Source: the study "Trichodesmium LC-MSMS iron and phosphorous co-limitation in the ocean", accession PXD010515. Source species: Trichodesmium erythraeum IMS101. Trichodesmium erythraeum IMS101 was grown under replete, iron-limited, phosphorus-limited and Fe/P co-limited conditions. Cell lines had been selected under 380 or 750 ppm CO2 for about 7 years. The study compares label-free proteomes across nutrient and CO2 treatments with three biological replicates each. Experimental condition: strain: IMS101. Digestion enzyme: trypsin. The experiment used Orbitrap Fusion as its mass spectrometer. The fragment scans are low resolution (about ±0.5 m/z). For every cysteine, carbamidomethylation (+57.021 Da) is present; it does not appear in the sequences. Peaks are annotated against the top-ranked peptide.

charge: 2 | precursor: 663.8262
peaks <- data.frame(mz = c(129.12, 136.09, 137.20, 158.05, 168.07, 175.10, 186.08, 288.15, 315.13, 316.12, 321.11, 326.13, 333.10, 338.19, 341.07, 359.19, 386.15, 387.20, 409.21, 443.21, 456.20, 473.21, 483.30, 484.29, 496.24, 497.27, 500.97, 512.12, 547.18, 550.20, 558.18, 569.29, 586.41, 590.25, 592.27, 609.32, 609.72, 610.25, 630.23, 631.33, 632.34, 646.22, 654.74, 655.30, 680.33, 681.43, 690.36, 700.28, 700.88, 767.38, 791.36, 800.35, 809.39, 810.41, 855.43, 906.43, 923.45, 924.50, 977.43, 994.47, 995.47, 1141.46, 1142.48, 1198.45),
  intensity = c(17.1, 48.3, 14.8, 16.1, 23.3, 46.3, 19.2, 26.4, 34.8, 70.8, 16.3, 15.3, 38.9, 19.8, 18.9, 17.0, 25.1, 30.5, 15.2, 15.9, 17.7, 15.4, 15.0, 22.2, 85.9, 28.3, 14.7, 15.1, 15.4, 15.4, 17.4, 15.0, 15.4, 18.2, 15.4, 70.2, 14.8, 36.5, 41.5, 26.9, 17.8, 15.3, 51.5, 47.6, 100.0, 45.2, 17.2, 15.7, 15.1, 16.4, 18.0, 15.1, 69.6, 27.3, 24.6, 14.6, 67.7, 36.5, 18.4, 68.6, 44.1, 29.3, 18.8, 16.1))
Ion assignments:
175.10 → y1
338.19 → y2
409.21 → y3
496.24 → y4
609.32 → y5
680.33 → y6
809.39 → y7
923.45 → y8
994.47 → y9
1141.46 → y10
1198.45 → y11
186.08 → b2
333.10 → b3
321.11 → y2-NH3
592.27 → y5-NH3
791.36 → y7-H2O
906.43 → y8-NH3
977.43 → y9-NH3
168.07 → b2-H2O
315.13 → b3-H2O
316.12 → b3-NH3
386.15 → b4-H2O
387.20 → b4-NH3
630.23 → b6-NH3
700.28 → b7-H2O
158.05 → a2 or y1-NH3
654.74 → parent-H2O^2
136.09 → Y immonium
497.27 → y4 13C
681.43 → y6 13C
810.41 → y7 13C
924.50 → y8 13C
995.47 → y9 13C
1142.48 → y10 13C
Rank 1: QGFANEAISAYR
P(correct): 0.99
Formula: C58H87N17O19; Precursor error: +1.1 ppm; Bond coverage: 11 of 11; Organism: Trichodesmium erythraeum; Stretches of unproven order: none